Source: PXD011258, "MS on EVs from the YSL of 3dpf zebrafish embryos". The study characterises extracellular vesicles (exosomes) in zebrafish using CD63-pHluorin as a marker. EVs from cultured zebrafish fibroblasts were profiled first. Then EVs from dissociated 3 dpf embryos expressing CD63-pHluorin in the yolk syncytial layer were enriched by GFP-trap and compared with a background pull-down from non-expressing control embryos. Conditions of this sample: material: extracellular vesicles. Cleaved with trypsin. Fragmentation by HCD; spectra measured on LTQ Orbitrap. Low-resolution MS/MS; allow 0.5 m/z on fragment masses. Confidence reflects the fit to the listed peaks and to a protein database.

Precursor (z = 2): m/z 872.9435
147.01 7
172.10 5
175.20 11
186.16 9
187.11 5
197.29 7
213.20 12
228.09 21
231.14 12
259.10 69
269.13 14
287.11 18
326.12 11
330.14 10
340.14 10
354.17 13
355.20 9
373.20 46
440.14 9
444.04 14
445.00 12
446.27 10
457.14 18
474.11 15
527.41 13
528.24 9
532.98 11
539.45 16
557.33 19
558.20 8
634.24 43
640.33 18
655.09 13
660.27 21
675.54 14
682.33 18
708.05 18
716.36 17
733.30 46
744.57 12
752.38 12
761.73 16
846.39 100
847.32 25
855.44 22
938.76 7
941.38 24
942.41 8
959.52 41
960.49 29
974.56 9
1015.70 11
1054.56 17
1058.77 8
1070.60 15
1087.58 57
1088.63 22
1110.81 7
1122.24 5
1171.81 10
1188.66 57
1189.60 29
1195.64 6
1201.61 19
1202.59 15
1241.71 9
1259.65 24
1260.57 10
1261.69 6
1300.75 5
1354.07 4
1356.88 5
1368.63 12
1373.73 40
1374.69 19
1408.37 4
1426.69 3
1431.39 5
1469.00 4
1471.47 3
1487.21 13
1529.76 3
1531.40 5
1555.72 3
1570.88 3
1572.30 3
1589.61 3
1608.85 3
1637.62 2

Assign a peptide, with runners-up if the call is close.
EEINATQIIVC[Carbamidomethyl]TPEK (almost certain)

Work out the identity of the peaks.
147.01 y1; 231.14 a2; 259.10 b2; 354.17 b3-H2O; 373.20 y3; 457.14 y4-NH3; 474.11 y4; 557.33 b5; 558.20 b5 isotope; 634.24 y5; 640.33 b6-H2O; 716.36 y6-NH3; 733.30 y6; 846.39 y7; 847.32 y7 isotope; 959.52 y8; 960.49 y8 isotope; 1070.60 y9-NH3; 1087.58 y9; 1088.63 y9 isotope; 1188.66 y10; 1189.60 y10 isotope; 1259.65 y11; 1260.57 y11 isotope; 1373.73 y12; 1374.69 y12 isotope; 1570.88 a14

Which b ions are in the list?
b2 and b5.

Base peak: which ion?
m/z 846.39 is due to y7, that is, the last 7 residues (IVCTPEK), charge 1+.

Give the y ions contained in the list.
y1, y3, y4, y5, y6, y7, y8, y9, y10, y11 and y12.

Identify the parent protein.
Activating signal cointegrator 1 complex subunit 3 (snrnp200, B0S754), residues 575 to 589.